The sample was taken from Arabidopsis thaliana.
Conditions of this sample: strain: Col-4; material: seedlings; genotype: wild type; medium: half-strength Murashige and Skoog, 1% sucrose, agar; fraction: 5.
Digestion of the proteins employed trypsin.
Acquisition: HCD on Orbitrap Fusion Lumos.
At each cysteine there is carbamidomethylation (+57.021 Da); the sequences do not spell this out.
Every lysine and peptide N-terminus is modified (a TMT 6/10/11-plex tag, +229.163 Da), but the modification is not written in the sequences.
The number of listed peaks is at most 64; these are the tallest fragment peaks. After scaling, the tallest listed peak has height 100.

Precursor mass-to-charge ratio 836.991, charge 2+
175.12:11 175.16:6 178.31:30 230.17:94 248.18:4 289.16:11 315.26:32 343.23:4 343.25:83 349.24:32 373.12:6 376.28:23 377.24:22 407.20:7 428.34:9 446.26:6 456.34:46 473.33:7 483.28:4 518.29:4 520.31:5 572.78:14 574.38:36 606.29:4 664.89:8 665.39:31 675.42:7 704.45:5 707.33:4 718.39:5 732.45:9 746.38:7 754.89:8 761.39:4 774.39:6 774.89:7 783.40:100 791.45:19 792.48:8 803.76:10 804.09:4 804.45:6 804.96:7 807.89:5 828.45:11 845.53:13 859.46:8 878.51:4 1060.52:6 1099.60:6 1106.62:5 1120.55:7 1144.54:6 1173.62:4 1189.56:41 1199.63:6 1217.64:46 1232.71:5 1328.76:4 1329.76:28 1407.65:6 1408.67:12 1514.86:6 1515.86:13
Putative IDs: {"LIPCDLGTPTK": 0.99}
Molecular formula: C69[13C]8H131N15[15N]2O21S
Explained intensity: 43%
Precursor neutral mass: 1671.967 Da
Residues whose order the peaks leave open: P3-D5, P9-T10
Fragment annotation:
230.17 intact tag
315.26 a1
343.25 b1
373.12 int. PCD
376.28 y1
428.34 a2
456.34 b2
574.38 y3
675.42 y4
732.45 y5
828.45 b5
845.53 y6
1099.60 b8
1199.63 y9-18
1217.64 y9